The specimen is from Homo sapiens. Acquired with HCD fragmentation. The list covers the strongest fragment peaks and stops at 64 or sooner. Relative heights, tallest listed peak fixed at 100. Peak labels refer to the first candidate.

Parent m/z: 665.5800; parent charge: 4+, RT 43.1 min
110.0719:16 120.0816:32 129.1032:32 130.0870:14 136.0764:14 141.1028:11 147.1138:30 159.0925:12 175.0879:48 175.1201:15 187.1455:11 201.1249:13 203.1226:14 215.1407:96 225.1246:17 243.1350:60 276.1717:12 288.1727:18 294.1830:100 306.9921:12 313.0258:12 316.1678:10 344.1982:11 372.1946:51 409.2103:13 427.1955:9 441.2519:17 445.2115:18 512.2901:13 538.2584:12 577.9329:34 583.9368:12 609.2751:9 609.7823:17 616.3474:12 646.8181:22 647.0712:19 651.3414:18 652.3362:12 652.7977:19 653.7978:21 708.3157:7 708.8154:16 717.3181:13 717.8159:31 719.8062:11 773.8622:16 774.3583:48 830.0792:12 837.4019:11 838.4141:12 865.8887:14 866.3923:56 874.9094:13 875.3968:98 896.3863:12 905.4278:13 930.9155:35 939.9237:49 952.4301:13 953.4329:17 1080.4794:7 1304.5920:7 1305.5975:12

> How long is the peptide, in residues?
22 residues long.

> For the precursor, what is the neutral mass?
2658.291 Da; that is (m/z − 1.00728) times 4.

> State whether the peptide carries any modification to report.
No.

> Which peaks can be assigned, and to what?
147.1138  y_1 +K
294.1830  y_2 +F
409.2103  y_3 +D
538.2584  y_4 +E
651.3414  y_5 +I
837.4019  y_7 +AD
952.4301  y_8 +D
1080.4794  y_9 +Q
609.2751  y_10²⁺ +H
1304.5920  y_11 +S
652.7977  y_11²⁺
717.3181  y_12²⁺ +E
773.8622  y_13²⁺ +L
838.4141  b_21³⁺
129.1032  y_1-H2O
130.0870  y_1-NH3
276.1717  y_2-H2O
708.3157  y_12-H2O²⁺
708.8154  y_12-NH3²⁺
141.1028  b_3-H2O²⁺
110.0719  immonium H
120.0816  immonium F
159.0925  immonium W

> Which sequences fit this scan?
KAVEEKIEWLESHQDADIEDFK [almost certain, 99%]

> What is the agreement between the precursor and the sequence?
From the calculated m/z, 665.5776, an error of +3.6 ppm follows.

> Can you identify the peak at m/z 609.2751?
Peak m/z 609.2751 -> y_10²⁺: the last 10 residues (HQDADIEDFK), charge 2+.

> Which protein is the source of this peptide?
Endoplasmic reticulum chaperone BiP (HSPA5, P11021), residues 596 to 617.